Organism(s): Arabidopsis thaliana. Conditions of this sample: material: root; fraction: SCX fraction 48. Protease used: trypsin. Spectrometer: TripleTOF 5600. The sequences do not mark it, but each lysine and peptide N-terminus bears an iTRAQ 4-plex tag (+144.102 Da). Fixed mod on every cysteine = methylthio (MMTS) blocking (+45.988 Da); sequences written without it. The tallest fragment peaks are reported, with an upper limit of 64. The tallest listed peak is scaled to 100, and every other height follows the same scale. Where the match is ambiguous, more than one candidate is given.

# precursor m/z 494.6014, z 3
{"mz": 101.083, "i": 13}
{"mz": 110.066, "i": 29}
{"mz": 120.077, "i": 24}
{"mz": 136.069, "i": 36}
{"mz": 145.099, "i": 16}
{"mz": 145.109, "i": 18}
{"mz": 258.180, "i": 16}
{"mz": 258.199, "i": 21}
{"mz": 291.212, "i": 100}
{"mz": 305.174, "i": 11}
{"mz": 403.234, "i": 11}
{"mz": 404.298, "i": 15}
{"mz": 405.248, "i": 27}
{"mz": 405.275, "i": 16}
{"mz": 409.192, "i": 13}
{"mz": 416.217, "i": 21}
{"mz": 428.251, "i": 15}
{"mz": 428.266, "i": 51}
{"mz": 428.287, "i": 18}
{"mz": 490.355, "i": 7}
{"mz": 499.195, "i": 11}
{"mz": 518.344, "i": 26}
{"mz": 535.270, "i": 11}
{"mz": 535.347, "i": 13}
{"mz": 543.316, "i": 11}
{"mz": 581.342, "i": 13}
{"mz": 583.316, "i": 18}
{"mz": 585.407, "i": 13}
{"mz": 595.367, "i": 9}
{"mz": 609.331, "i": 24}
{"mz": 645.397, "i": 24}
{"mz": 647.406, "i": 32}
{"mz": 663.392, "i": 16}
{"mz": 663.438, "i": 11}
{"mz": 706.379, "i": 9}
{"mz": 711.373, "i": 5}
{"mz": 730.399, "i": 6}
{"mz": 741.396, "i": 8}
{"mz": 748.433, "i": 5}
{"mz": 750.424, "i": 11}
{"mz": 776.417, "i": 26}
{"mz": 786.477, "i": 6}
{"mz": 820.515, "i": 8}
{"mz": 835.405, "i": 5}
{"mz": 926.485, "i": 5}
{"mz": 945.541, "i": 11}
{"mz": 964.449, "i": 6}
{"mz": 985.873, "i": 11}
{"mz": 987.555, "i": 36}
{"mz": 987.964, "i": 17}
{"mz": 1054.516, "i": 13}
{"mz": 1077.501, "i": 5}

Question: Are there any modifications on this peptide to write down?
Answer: No modification to report.

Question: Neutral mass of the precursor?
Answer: The value is 1480.782 Da, the product of (m/z − 1.00728) and 3.

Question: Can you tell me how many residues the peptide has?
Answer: The peptide has 9 residues.

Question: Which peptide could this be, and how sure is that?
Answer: LFLEEYDHK
Est. probability: 98%
Lower-ranked matches: none

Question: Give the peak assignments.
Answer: tag ion 145.109, y1 291.212, y2 428.266, a3 490.355, b3 518.344, precursor 2+ 741.396, a5 748.433, b5 776.417, y5 835.405, y6 964.449, b7 1054.516

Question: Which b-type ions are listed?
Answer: b3, b5 and b7.

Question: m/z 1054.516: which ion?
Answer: That's b7 at m/z 1054.516, in other words the first 7 residues (LFLEEYD), charge 1+.

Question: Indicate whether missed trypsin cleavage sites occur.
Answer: Zero.

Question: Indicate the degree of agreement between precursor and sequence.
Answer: We calculate m/z 494.6008, so the error is +1.2 ppm.